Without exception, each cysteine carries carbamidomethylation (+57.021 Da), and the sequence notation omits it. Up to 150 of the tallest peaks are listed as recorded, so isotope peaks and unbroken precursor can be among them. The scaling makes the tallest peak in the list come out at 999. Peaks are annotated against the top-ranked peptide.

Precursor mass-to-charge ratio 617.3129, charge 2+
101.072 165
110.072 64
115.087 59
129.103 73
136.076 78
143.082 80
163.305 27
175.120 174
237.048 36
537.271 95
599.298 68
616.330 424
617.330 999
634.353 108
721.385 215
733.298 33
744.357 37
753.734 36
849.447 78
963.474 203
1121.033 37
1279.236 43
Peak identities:
y_1: 175.12
y_6: 634.35
y_7: 721.39
y_8: 849.45
b_2: 143.08
y_10-H2O(2+): 537.27
a_2: 115.09
imm. Q: 101.07
Assignment: AAQNQSSGLTTR - very high, 99%
PTMs: none | Theoretical neutral mass: 1232.6109 Da | Intensity explained: 31% | Bond coverage: 5 of 11 | Neutral mass: 1232.611 Da | Stretches of unproven order: Q3-N4, S7-T11

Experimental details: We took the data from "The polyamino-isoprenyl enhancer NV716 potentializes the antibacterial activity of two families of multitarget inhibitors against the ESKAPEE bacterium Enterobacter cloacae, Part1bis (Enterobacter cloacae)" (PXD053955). Sample origin: Enterobacter cloacae. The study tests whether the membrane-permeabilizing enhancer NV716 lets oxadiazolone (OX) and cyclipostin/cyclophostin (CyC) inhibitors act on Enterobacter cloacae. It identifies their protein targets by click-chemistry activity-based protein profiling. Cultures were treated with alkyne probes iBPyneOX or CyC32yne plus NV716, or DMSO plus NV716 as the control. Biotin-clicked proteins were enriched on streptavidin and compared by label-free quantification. Experimental condition: strain: ATCC 23355; material: cell lysate; extract: streptavidin enrichment of click-labelled proteins. The digestion used trypsin. The instrument in this experiment was Q Exactive Plus. Note that fragments of known charge are reported as if singly charged.